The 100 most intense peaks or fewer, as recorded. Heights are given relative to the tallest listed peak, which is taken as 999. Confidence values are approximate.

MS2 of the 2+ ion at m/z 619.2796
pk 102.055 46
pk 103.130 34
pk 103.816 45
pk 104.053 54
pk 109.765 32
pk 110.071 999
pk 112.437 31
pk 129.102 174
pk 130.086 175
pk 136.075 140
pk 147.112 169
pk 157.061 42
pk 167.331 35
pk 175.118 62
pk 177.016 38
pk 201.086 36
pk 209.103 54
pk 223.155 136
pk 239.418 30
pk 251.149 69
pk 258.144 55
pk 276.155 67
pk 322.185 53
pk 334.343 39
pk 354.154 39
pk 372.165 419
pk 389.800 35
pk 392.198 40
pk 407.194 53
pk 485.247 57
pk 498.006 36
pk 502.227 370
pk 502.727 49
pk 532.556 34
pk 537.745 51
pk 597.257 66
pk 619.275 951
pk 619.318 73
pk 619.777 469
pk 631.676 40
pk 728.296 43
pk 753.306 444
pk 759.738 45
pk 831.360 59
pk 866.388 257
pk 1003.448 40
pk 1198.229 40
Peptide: YAHLGSSDMEK - firm
Calculated monoisotopic mass: 1236.5445 Da | Mass error: +0.1 ppm | Share of listed intensity explained: 86% | Bonds covered: 7 of 10 | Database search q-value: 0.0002 | Protein: BMA-HSP-110 (bma-hsp-110, A0A0K0IYH1) | Location: 708-718 | Observed mass: 1236.545 Da | Order not fixed by the main ion series: G5-D8
What each peak is:
m/z 147.112: y1
m/z 276.155: y2
m/z 407.194: y3
m/z 753.306: y7
m/z 866.388: y8
m/z 1003.448: y9
m/z 502.227: y9^2+
m/z 537.745: y10^2+
m/z 372.165: b3
m/z 485.247: b4
m/z 831.360: b8
m/z 129.102: y1-18
m/z 130.086: y1-17
m/z 258.144: y2-18
m/z 354.154: b3-18
m/z 619.275: prec^2+
m/z 209.103: int AH
m/z 223.155: int HL-28
m/z 251.149: int HL
m/z 322.185: int AHL
m/z 102.055: Imm-E
m/z 104.053: Imm-M
m/z 110.071: Imm-H
m/z 136.075: Imm-Y
m/z 502.727: y9^2+ iso1
m/z 619.777: prec^2+ iso1

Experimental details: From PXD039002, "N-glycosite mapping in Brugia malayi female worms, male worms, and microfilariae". The material is from Brugia malayi. The study maps N-linked glycosylation sites across the proteome of the filarial parasite Brugia malayi at three host stages: adult female worms, adult male worms and microfilariae. Tryptic peptides were deglycosylated with PNGase F in 18O water, either without enrichment (total) or after Fbs1-GYR enrichment of N-glycopeptides. Each stage sample was a pooled lysate analysed in technical triplicate. The proteins were cleaved with trypsin. Which instrument and fragmentation? Q Exactive and HCD.